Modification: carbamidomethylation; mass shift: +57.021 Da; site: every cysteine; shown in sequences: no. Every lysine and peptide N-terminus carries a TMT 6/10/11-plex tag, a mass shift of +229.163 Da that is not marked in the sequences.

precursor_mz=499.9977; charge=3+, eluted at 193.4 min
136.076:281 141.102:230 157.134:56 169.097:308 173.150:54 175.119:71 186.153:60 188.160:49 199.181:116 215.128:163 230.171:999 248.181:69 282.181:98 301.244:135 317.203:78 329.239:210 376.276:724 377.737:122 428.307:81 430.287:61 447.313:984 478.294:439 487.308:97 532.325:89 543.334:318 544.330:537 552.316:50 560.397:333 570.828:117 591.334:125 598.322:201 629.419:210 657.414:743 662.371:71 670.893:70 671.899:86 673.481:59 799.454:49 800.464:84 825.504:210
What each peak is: y1 at 376.276, y2 at 447.313, y3 at 560.397, y4 at 673.481, b1 at 317.203, b2 at 430.287, b3 at 487.308, b4 at 544.330, b5 at 657.414, b7 at 825.504, a5 at 629.419, PA-CO internal at 141.102, PA internal at 169.097, LPA internal at 282.181, tag ion at 230.171
First choice: SIGGLPALLAK, very high
Formula: C64[13C]8H126N14[15N]2O17; Calculated mass: 1496.9696 Da; Bond coverage: 9 of 10

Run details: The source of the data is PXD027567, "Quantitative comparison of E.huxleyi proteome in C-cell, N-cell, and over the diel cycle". Sample organism: Emiliania huxleyi. Cleaved with trypsin. The instrument was Q Exactive HF, and the fragmentation method was HCD.